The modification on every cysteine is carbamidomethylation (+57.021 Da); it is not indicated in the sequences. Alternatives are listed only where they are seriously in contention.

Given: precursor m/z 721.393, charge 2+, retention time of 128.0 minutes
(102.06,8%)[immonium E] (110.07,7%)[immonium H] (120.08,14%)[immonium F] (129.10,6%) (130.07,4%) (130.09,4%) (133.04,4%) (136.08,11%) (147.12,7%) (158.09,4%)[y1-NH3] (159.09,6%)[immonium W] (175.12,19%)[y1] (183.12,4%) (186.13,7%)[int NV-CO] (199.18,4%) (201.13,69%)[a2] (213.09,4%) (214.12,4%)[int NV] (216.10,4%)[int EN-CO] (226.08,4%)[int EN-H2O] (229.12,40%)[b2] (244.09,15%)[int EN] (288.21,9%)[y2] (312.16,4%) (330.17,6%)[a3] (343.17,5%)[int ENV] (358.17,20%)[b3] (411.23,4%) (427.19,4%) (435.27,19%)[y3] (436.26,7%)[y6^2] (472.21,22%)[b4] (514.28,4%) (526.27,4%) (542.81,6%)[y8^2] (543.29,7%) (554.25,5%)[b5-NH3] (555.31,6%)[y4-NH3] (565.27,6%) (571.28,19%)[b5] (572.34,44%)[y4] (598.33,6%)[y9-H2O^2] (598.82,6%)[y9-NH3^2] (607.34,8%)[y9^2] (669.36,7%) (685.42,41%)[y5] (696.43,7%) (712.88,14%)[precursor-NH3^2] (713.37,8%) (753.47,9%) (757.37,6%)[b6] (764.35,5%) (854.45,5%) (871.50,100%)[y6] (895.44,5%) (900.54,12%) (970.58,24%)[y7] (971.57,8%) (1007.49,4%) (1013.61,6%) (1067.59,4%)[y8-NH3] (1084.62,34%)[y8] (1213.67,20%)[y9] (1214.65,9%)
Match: DLENVWLHFIR, probability 99%
Share of listed intensity explained: 79%; Backbone bonds with an ion: 9 of 10; Protein match: Procollagen-lysine,2-oxoglutarate 5-dioxygenase 2 (PLOD2, O00469); Taxon: Homo sapiens; Precursor neutral mass: 1440.771 Da

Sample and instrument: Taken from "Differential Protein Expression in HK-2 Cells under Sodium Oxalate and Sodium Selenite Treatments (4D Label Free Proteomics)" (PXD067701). Sample origin: Homo sapiens. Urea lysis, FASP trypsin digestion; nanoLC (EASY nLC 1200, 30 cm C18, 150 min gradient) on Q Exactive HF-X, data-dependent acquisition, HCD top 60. The digest was prepared with trypsin. The peptide ions were fragmented by HCD.